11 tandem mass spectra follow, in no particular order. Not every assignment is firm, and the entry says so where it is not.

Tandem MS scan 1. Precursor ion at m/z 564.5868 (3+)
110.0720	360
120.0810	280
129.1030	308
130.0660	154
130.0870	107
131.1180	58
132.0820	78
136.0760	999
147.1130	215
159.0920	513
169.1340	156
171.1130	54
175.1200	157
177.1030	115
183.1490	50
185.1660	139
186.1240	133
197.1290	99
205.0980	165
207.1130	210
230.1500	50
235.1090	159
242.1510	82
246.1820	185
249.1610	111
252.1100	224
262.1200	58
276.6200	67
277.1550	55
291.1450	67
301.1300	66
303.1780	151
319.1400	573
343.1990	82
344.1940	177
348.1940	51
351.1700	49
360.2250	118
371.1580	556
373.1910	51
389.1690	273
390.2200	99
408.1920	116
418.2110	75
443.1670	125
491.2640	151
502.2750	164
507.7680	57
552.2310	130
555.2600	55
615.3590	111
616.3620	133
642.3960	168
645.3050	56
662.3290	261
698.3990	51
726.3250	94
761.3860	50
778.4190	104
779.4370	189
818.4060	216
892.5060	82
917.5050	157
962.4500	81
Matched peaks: {"y1": 147.1130, "y3": 351.1700, "y4": 408.1920, "y5": 555.2600, "y7": 726.3250, "b2": 252.1100, "b3": 389.1690, "b4": 552.2310, "b4(2+)": 276.6200, "y1-18": 129.1030, "y1-17": 130.0870, "y2-64": 230.1500, "y4-64": 344.1940, "y5-64": 491.2640, "y7-64": 662.3290, "y10-64": 962.4500, "b3-18": 371.1580, "internal FGG": 262.1200, "internal GGW": 301.1300, "internal GNF": 319.1400, "imm. H": 110.0720, "imm. F": 120.0810, "imm. Y": 136.0760, "imm. W": 159.0920}
Peptide call: HNHYLGGWGNFGGM[Oxidation]K isolated at M+1, 95%
Chemical formula: C76H103N23O20S
Precursor neutral mass: 1690.739 Da (M+1 peak)

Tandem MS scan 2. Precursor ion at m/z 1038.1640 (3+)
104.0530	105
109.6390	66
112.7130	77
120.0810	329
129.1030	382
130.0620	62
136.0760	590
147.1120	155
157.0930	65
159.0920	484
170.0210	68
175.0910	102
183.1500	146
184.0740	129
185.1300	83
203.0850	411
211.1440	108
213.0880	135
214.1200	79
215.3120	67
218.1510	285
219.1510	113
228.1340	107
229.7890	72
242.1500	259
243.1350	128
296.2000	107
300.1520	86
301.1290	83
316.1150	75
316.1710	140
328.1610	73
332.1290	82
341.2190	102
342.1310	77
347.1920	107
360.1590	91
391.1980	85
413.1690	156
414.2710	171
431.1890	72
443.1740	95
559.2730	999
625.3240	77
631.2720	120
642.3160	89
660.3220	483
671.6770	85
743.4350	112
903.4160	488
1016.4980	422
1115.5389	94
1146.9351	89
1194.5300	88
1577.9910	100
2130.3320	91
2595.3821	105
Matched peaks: {"y1": 147.1120, "y2": 218.1510, "y3": 347.1920, "y5": 559.2730, "y6": 660.3220, "y8": 903.4160, "y9": 1016.4980, "b2": 203.0850, "b3": 316.1710, "b6": 631.2720, "y1-18": 129.1030, "y6-18": 642.3160, "a2": 175.0910, "internal AI": 185.1300, "internal PD": 213.0880, "internal VN": 214.1200, "internal IE": 243.1350, "internal WN": 301.1290, "internal EAD": 316.1150, "internal NNV": 328.1610, "internal PDE": 342.1310, "internal NYI": 391.1980, "internal PDEA": 413.1690, "internal TPDE": 443.1740, "imm. M": 104.0530, "imm. Y": 136.0760, "imm. W": 159.0920}
Peptide call: MAIEADLEGYVNYIWNNVLGWTPDEAK isolated at M+1, 70% / MAIEADLEGYVN[Deamidated]YIWNNVLGWTPDEAK, 5% / MAIEADLEGYVNYIWN[Deamidated]NVLGWTPDEAK, 5% / MAIEADLEGYVNYIWNN[Deamidated]VLGWTPDEAK, 5%
The 1 Da shift has two readings: isotope or deamidation.
Precursor neutral mass: 3111.470 Da (M+1 peak)

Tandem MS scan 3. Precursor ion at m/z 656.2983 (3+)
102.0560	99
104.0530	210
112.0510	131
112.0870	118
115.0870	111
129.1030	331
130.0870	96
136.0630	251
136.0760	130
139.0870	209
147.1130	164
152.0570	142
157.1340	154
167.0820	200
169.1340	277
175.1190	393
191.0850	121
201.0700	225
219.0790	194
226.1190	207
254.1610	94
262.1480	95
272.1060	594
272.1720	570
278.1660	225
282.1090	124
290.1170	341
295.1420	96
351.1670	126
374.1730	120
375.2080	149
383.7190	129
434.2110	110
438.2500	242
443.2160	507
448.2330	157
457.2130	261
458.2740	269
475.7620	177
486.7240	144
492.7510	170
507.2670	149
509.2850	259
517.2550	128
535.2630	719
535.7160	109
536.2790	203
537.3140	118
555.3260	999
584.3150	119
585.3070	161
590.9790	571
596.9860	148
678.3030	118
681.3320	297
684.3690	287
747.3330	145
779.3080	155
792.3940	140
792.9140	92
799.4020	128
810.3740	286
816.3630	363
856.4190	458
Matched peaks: {"y1": 175.1190, "y2": 262.1480, "y4": 458.2740, "y5": 555.3260, "y5(2+)": 278.1660, "y6": 684.3690, "y7": 799.4020, "y8": 856.4190, "b4": 448.2330, "b5": 535.2630, "b7": 747.3330, "b7(2+)": 374.1730, "y5-18": 537.3140, "b5-18": 517.2550, "b8-98": 816.3630, "b9-98(2+)": 457.2130, "a5": 507.2670, "imm. E": 102.0560, "imm. R-17": 112.0870, "imm. Y": 136.0760}
Peptide call: RAGYSPDS[Phospho]PVGDEPPVSR isolated at M+1, 99%
Chemical formula: C80H125N24O32P
Precursor neutral mass: 1965.873 Da (M+1 peak)

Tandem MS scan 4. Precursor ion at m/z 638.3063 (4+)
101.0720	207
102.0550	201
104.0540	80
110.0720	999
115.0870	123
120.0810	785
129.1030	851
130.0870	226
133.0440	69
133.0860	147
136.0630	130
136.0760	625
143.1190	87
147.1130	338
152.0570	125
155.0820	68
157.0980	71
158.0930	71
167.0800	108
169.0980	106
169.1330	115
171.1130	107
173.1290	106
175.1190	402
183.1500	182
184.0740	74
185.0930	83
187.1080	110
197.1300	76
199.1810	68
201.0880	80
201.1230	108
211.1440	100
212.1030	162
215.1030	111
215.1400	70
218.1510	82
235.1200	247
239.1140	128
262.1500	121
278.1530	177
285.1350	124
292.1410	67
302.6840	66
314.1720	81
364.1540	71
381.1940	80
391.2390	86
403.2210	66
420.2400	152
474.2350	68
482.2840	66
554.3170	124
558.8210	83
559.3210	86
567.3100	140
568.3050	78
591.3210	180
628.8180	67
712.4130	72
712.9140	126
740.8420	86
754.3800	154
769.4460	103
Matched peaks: {"y1": 147.1130, "y2": 278.1530, "y3": 391.2390, "y5": 591.3210, "y6": 754.3800, "b4": 420.2400, "b5": 567.3100, "y1-18": 129.1030, "y1-17": 130.0870, "b2-17": 169.0980, "b3-18(2+)": 133.0860, "b7-17(2+)": 381.1940, "internal GP": 155.0820, "internal PS-28": 157.0980, "internal PL-28": 183.1500, "internal PS": 185.0930, "internal AE": 201.0880, "internal PL": 211.1440, "internal PN": 212.1030, "internal PH": 235.1200, "internal HF": 285.1350, "internal GPH": 292.1410, "internal AEL": 314.1720, "internal YAE": 364.1540, "imm. Q": 101.0720, "imm. E": 102.0550, "imm. M": 104.0540, "imm. H": 110.0720, "imm. F": 120.0810, "imm. Y": 136.0760}
Peptide call: KGPHFPNPLRS[Phospho]PSDGQYAELMK isolated at M+1, 70% / KGPHFPNPLRSPS[Phospho]DGQYAELMK isolated at M+1, 15%
Too few site-determining ions to place the modification firmly.
Precursor neutral mass: 2549.196 Da (M+1 peak)

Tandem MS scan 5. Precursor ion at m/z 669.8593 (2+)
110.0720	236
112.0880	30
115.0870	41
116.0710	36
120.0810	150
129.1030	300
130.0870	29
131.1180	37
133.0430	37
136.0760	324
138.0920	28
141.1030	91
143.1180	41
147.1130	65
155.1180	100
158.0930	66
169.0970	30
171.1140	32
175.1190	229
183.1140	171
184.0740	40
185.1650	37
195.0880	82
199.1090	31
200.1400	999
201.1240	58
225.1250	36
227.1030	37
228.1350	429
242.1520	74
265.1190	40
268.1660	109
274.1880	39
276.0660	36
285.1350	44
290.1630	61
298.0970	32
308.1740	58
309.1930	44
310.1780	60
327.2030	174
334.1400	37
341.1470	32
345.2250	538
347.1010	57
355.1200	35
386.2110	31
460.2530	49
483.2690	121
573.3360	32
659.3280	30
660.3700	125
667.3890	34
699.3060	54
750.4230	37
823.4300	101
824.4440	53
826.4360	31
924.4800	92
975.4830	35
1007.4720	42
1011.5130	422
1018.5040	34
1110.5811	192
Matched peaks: {"y1": 175.1190, "y3": 345.2250, "y4": 460.2530, "y5": 573.3360, "y6": 660.3700, "y7": 823.4300, "y8": 924.4800, "y9": 1011.5130, "y10": 1110.5811, "b2": 228.1350, "b3": 327.2030, "y1-17": 158.0930, "b3-18": 309.1930, "b3-17": 310.1780, "b9-18": 975.4830, "a2": 200.1400, "internal GL-28": 143.1180, "internal GL": 171.1140, "internal SI-18": 183.1140, "internal SI": 201.1240, "internal TY": 265.1190, "imm. R-17": 112.0880, "imm. Y": 136.0760}
Peptide call: NLVSTYSIDGLR isolated at M+1, 99%
Chemical formula: C58H96N16O20
Precursor neutral mass: 1337.704 Da (M+1 peak)

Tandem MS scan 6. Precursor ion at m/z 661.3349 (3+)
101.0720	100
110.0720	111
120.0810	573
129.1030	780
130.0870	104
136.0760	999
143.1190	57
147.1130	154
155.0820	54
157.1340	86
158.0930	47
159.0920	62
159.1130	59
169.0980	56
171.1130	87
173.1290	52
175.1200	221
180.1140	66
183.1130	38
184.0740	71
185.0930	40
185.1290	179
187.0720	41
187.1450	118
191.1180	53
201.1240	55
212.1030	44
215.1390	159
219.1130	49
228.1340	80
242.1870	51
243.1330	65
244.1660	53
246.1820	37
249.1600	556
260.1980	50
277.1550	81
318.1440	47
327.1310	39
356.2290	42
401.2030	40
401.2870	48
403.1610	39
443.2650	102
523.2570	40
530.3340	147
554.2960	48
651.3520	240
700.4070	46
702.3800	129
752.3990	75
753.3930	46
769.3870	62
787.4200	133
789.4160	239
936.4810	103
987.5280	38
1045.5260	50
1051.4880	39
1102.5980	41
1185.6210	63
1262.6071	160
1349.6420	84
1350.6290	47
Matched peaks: {"y1": 175.1200, "y3": 401.2870, "y4": 530.3340, "y6": 702.3800, "y7": 789.4160, "y8": 936.4810, "y9": 1051.4880, "y11": 1262.6071, "y12": 1349.6420, "b2": 277.1550, "b10": 1045.5260, "y1-17": 158.0930, "a2": 249.1600, "internal LG-28": 143.1190, "internal LG": 171.1130, "internal SP": 185.0930, "internal PN": 212.1030, "internal EL-28": 215.1390, "internal LGG": 228.1340, "internal LK": 242.1870, "internal EL": 243.1330, "internal PND": 327.1310, "internal GGLK": 356.2290, "imm. F": 120.0810, "imm. Y": 136.0760}
Peptide call: YLGGLKSPNDFSGDELLR isolated at M+1, 95%
Chemical formula: C88H137N23O29
Precursor neutral mass: 1980.983 Da (M+1 peak)

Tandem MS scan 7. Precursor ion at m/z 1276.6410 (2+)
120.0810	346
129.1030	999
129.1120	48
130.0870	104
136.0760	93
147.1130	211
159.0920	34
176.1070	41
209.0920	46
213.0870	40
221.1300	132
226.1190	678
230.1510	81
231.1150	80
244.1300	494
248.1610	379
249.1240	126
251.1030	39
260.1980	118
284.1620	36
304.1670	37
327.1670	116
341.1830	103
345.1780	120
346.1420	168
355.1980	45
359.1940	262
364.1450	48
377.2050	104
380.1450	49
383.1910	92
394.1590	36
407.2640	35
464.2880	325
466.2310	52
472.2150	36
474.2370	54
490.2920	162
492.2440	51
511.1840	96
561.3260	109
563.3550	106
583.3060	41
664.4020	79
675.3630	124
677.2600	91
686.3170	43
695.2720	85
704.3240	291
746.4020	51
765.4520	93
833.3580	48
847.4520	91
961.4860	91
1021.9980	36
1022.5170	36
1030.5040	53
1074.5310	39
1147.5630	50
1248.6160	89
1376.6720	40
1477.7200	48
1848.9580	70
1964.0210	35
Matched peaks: {"y1": 147.1130, "y2": 248.1610, "y3": 377.2050, "y4": 490.2920, "y5": 561.3260, "y6": 675.3630, "y7": 746.4020, "y8": 847.4520, "y9": 961.4860, "y10": 1147.5630, "y11": 1248.6160, "y12": 1376.6720, "y13": 1477.7200, "y19(2+)": 1030.5040, "b2": 249.1240, "b3": 364.1450, "b4": 492.2440, "b6": 704.3240, "b10": 1074.5310, "y1-18": 129.1030, "y1-17": 130.0870, "y2-18": 230.1510, "y3-18": 359.1940, "y19-17(2+)": 1021.9980, "b2-18": 231.1150, "b3-18": 346.1420, "b4-18": 474.2370, "b6-18": 686.3170, "a2": 221.1300, "internal PN[Deamidated]": 213.0870, "internal DK": 244.1300, "internal TDK-18": 327.1670, "internal DKP": 341.1830, "internal TDK": 345.1780, "internal PN[Deamidated]GL": 383.1910, "internal PN[Deamidated]GLTV": 583.3060, "imm. F": 120.0810, "imm. W": 159.0920}
Peptide call: FTDKPN[Deamidated]GLTVTQTWNTANALETK isolated at M+1, 90%
Chemical formula: C112H175N29O39
Precursor neutral mass: 2551.267 Da (M+1 peak)

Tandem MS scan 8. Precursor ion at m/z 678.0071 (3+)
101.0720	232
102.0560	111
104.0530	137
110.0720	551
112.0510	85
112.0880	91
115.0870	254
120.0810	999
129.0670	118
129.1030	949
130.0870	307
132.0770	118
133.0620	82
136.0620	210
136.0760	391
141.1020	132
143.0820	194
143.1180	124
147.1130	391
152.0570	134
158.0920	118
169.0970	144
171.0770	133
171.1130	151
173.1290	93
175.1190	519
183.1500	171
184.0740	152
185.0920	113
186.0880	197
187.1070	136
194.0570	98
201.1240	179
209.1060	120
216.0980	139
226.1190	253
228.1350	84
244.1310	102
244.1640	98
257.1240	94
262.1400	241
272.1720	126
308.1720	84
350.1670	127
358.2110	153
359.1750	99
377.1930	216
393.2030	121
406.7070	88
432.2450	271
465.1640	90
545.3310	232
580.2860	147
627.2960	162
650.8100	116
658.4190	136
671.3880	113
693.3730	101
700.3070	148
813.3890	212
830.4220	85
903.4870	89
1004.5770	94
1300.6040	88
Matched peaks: {"y1": 147.1130, "y2": 262.1400, "y4": 432.2450, "y5": 545.3310, "y6": 658.4190, "y8": 903.4870, "y1-18": 129.1030, "y1-17": 130.0870, "y2-18": 244.1310, "b3-18": 359.1750, "b7-98": 830.4220, "a1": 101.0720, "imm. M": 104.0530, "imm. R-17": 112.0880, "imm. F": 120.0810}
Peptide call: QFTRDS[Phospho]LVTNMLLGLDK isolated at M+1, 55% / QFT[Phospho]RDSLVTNMLLGLDK isolated at M+1, 20% / QFTRDSLVT[Phospho]NMLLGLDK isolated at M+1, 15%
Too few site-determining ions to place the modification firmly.
Precursor neutral mass: 2030.999 Da (M+1 peak)

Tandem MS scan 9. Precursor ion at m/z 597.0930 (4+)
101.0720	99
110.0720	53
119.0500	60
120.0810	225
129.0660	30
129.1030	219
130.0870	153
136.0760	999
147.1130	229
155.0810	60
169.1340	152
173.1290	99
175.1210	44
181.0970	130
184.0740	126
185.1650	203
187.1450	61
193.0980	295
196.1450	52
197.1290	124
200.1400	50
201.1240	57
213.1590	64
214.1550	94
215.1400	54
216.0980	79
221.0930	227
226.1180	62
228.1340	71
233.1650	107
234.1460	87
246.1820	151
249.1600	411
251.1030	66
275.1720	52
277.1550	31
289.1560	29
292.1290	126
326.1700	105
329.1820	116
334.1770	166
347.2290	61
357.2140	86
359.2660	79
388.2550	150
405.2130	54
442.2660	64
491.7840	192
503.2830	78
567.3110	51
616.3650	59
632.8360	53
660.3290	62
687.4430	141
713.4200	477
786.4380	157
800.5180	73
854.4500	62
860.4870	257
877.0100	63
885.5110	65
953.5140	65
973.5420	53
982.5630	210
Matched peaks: {"y1": 147.1130, "y2": 246.1820, "y3": 359.2660, "y6": 687.4430, "y7": 800.5180, "y15(2+)": 877.0100, "b2": 277.1550, "b3": 405.2130, "y1-18": 129.1030, "y1-17": 130.0870, "a2": 249.1600, "internal ITN": 329.1820, "internal IKD": 357.2140, "internal ITNI": 442.2660, "imm. Q": 101.0720, "imm. Y": 136.0760}
Peptide call: LYQLNPDRIKDEVITNILVK isolated at M+1, 75% / LYQLN[Deamidated]PDRIKDEVITNILVK, 15%
The 1 Da shift has two readings: isotope or deamidation.
Precursor neutral mass: 2384.343 Da (M+1 peak)

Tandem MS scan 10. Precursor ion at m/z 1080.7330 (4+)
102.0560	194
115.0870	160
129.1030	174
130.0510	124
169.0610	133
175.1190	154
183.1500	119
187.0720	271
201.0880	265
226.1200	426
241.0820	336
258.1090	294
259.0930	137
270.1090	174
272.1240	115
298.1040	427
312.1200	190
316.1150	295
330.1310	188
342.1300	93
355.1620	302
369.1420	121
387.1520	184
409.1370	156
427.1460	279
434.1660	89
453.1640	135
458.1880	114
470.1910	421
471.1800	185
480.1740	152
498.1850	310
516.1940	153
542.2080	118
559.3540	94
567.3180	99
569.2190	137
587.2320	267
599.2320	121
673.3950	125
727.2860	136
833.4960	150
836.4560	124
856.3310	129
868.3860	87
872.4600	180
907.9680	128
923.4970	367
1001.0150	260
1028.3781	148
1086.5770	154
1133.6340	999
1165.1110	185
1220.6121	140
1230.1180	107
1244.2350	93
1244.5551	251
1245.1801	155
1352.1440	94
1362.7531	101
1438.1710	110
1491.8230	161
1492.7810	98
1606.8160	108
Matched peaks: {"y1": 175.1190, "y5": 559.3540, "y6": 673.3950, "y7": 836.4560, "y8": 923.4970, "y10": 1133.6340, "y10(2+)": 567.3180, "y12": 1362.7531, "y13": 1491.8230, "y14": 1606.8160, "y15(2+)": 872.4600, "y16(2+)": 907.9680, "y17(2+)": 1001.0150, "y21(2+)": 1165.1110, "y24(2+)": 1352.1440, "y26(2+)": 1438.1710, "y33(3+)": 1244.2350, "b2": 187.0720, "b3": 316.1150, "b5": 516.1940, "b6": 587.2320, "y22-17(2+)": 1220.6121, "b2-18": 169.0610, "b3-18": 298.1040, "b4-18": 427.1460, "b5-18": 498.1850, "b6-18": 569.2190, "a1": 102.0560, "internal EA": 201.0880, "internal PQ": 226.1200, "internal EE-18": 241.0820, "internal QE": 258.1090, "internal EE": 259.0930, "internal EAA": 272.1240, "internal EEA-18": 312.1200, "internal EEA": 330.1310, "internal PQE": 355.1620, "internal EQE-18": 369.1420, "internal EQE": 387.1520, "internal PQED": 470.1910, "internal PQEDE": 599.2320, "internal PQEDEQ": 727.2860}
Peptide call: EGEEAAPQEDEQEGDMDQGTGIWAHDETKPISYNALLSR isolated at M+3, 75% / EGEEAAPQEDEQ[Deamidated]EGDMDQGTGIWAHDETKPISYNALLSR isolated at M+2, 10% / EGEEAAPQ[Deamidated]EDEQEGDMDQGTGIWAHDETKPISYNALLSR isolated at M+2, 10%
The 1 Da shift has two readings: isotope or deamidation.
Precursor neutral mass: 4318.903 Da (M+3 peak)

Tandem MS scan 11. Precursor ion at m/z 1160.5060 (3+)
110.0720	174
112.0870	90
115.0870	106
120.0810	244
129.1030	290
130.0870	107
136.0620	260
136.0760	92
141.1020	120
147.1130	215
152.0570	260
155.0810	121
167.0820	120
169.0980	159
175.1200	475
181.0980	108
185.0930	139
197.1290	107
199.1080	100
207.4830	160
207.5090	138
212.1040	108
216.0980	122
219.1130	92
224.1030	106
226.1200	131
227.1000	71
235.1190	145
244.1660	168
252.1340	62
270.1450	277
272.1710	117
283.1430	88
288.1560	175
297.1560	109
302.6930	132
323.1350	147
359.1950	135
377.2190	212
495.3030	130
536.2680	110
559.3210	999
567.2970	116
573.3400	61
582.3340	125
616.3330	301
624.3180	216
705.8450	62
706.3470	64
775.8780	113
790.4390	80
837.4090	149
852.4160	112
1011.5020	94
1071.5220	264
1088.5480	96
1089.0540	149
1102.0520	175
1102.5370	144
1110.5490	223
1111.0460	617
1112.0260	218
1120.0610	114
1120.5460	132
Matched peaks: {"y1": 147.1130, "y6": 616.3330, "b5": 495.3030, "b6": 582.3340, "b8": 790.4390, "b11(2+)": 567.2970, "b12(2+)": 624.3180, "b13(2+)": 705.8450, "y1-18": 129.1030, "y1-17": 130.0870, "b15-98(2+)": 775.8780, "imm. H": 110.0720, "imm. R-17": 112.0870, "imm. F": 120.0810, "imm. Y": 136.0760, "b13(2+) M+1": 706.3470}
Peptide call: RAPAVSHATNQNYAS[Phospho]PTESEFS[Phospho]ELDGPESVK isolated at M+1, 35% / RAPAVSHATNQNYAS[Phospho]PTES[Phospho]EFSELDGPESVK isolated at M+1, 35% / RAPAVSHATNQNYAS[Phospho]PT[Phospho]ESEFSELDGPESVK isolated at M+1, 15%
Too few site-determining ions to place the modification firmly.
Precursor neutral mass: 3478.496 Da (M+1 peak)

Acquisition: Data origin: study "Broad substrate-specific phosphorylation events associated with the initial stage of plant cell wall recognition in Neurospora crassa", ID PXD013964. In terms of species, the sample is from Neurospora crassa. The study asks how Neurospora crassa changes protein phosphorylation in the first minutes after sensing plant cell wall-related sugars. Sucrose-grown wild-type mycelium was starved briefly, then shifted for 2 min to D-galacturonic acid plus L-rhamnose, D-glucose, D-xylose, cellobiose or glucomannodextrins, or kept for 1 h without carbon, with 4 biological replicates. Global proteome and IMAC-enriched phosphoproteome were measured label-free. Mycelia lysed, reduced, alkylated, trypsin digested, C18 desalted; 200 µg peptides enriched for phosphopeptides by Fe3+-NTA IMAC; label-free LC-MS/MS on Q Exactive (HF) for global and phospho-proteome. Enzyme used for proteolysis: trypsin.